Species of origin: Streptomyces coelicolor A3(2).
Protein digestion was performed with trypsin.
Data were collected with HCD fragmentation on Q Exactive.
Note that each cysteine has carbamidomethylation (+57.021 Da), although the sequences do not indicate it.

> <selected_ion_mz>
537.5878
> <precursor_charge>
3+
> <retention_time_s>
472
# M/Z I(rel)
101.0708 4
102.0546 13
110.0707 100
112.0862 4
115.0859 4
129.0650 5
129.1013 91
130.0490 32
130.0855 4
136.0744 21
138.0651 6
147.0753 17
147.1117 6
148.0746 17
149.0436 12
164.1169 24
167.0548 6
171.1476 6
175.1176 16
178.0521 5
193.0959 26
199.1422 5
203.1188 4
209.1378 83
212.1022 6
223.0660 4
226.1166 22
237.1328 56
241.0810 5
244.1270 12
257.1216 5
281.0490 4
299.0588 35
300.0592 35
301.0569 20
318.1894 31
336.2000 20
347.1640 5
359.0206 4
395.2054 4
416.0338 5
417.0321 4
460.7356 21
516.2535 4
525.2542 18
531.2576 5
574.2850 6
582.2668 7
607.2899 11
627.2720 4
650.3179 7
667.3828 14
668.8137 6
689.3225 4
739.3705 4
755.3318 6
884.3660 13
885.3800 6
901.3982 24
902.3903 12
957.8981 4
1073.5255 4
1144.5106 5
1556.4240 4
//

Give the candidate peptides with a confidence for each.
1. HVVMDKPDREEQQ | 99%

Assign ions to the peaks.
101.0708 [immonium Q], 102.0546 [immonium E], 110.0707 [immonium H], 112.0862 [immonium R-NH3], 129.0650 [y1-H2O], 130.0490 [y1-NH3], 147.0753 [y1], 171.1476 [int. VV-CO], 199.1422 [int. VV], 209.1378 [a2], 237.1328 [b2], 244.1270 [int. DK], 257.1216 [y2-H2O], 318.1894 [b3-H2O], 336.2000 [b3], 395.2054 [b7-H2O^2+], 531.2576 [b9-NH3^2+], 582.2668 [b5], 627.2720 [int. PDREE], 668.8137 [b11^2+], 689.3225 [y5], 884.3660 [y7-NH3], 901.3982 [y7], 1144.5106 [y9]

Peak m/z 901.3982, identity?
Ion y7 is the peak at m/z 901.3982: the last 7 residues (PDREEQQ), charge 1+.

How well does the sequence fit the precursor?
We calculate m/z 537.5912, so the error is -6.4 ppm.